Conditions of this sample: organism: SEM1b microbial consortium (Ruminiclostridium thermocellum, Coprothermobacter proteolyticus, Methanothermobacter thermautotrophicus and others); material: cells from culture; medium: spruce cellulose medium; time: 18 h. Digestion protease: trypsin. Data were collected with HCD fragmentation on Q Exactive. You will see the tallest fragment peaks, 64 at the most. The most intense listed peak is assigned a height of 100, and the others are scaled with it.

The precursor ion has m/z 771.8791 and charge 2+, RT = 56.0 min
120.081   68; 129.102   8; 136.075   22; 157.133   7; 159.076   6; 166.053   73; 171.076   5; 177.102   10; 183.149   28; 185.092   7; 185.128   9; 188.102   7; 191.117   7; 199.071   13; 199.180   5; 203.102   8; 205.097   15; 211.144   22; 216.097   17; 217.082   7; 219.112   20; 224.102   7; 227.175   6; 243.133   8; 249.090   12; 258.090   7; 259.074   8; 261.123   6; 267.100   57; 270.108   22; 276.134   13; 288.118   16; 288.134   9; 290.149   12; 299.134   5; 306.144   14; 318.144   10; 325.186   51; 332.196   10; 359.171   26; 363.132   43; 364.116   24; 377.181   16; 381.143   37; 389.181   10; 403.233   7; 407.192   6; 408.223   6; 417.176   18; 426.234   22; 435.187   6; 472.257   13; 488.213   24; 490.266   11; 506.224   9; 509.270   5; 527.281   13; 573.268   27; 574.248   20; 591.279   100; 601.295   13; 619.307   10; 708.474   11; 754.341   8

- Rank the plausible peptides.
  ESAFALLGYPINTM(+15.99) (confidence 0.99)

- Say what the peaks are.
  120.081 (imm. F), 136.075 (imm. Y), 157.133 (int. AL-CO), 159.076 (int. SA), 166.053 (y1), 183.149 (int. PI-CO), 185.128 (int. AL), 188.102 (int. NT-CO), 191.117 (int. AF-CO), 199.071 (b2-H2O), 199.180 (int. LL-CO), 203.102 (y2-CH4SO), 211.144 (int. PI), 216.097 (int. NT), 217.082 (b2), 219.112 (int. AF), 227.175 (int. LL), 249.090 (y2-H2O), 261.123 (int. YP), 267.100 (y2), 270.108 (b3-H2O), 288.118 (b3), 288.134 (int. SAF-H2O), 290.149 (int. AFA), 306.144 (int. SAF), 318.144 (int. GYP), 325.186 (int. PIN), 332.196 (int. FAL), 363.132 (y3-H2O), 364.116 (y3-NH3), 377.181 (int. SAFA), 381.143 (y3), 403.233 (int. AFAL), 407.192 (a4), 417.176 (b4-H2O), 426.234 (int. PINT), 435.187 (b4), 488.213 (b5-H2O), 506.224 (b5), 527.281 (y5-CH4SO), 573.268 (y5-H2O), 574.248 (y5-NH3), 591.279 (y5), 601.295 (b6-H2O), 619.307 (b6), 754.341 (y6)

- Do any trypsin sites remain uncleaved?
  It has none.

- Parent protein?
  Dihydrolipoyl dehydrogenase (lpdA, B5Y9P9, Coprothermobacter proteolyticus), residues 441 to 454.